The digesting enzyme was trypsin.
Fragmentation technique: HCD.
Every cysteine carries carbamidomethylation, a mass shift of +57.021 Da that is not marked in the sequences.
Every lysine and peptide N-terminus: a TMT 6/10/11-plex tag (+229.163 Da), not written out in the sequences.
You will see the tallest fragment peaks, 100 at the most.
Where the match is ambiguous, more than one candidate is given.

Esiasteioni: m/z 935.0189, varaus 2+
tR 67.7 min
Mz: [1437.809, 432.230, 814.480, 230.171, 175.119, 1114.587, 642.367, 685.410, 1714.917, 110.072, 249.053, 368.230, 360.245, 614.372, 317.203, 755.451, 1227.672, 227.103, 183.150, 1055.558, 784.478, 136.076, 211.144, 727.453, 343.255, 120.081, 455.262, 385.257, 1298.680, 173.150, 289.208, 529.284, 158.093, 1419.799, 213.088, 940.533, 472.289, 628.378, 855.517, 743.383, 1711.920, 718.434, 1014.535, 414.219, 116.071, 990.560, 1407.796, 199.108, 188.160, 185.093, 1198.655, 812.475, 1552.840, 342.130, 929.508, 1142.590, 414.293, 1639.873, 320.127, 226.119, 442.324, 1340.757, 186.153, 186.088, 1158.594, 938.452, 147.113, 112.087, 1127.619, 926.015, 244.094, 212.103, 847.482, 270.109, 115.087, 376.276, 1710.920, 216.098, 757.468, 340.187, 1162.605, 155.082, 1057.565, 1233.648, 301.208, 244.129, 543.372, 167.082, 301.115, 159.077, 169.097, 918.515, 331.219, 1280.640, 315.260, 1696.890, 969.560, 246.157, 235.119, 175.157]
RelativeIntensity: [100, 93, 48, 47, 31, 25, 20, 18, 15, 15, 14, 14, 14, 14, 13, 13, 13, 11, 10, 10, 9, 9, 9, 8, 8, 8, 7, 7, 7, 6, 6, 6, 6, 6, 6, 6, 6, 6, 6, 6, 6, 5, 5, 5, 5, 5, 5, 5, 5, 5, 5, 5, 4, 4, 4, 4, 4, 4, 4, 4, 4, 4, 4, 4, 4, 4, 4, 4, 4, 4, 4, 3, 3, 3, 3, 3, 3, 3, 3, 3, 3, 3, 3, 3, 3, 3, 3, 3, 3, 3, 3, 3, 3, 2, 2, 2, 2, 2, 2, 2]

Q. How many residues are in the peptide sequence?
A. Residues: 16.

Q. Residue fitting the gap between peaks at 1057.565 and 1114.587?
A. For a gap of 57.022, the match is glycine (G), with residue mass 57.021.

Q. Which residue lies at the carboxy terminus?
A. Residue: arginine (R).

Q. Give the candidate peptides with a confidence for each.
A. SDPLLGQDSVGVSPIR (0.99)

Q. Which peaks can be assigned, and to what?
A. {"112.087": "imm. R-NH3", "158.093": "y1-NH3", "167.082": "internal SP-H2O", "175.119": "y1", "183.150": "internal PL-CO", "185.093": "internal SP", "186.088": "internal GQ", "211.144": "internal PL", "213.088": "internal DP", "216.098": "internal QD-CO", "226.119": "internal SVG-H2O", "230.171": "tag ion", "244.094": "internal QD", "244.129": "internal SVG", "289.208": "a1", "301.115": "internal GQD", "317.203": "b1", "368.230": "y3-NH3", "385.257": "y3", "414.219": "b2-H2O", "432.230": "b2", "455.262": "y4-NH3", "472.289": "y4", "529.284": "b3", "614.372": "a4", "628.378": "y6", "642.367": "b4", "727.453": "y7", "755.451": "b5", "784.478": "a6", "812.475": "b6", "814.480": "y8", "926.015": "precursor-H2O²⁺", "929.508": "y9", "940.533": "b7", "1055.558": "b8", "1057.565": "y10", "1114.587": "y11", "1142.590": "b9", "1227.672": "y12", "1298.680": "b11", "1340.757": "y13", "1419.799": "y14-H2O", "1437.809": "y14", "1552.840": "y15"}

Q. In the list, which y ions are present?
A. y1, y3, y4, y6, y7, y8, y9, y10, y11, y12, y13, y14 and y15.

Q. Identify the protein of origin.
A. LD07342p (mip130, Q9W542), residues 552 to 567.

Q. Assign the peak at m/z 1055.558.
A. The peak at m/z 1055.558 comes from b8, that is, the first 8 residues (SDPLLGQD), charge 1+.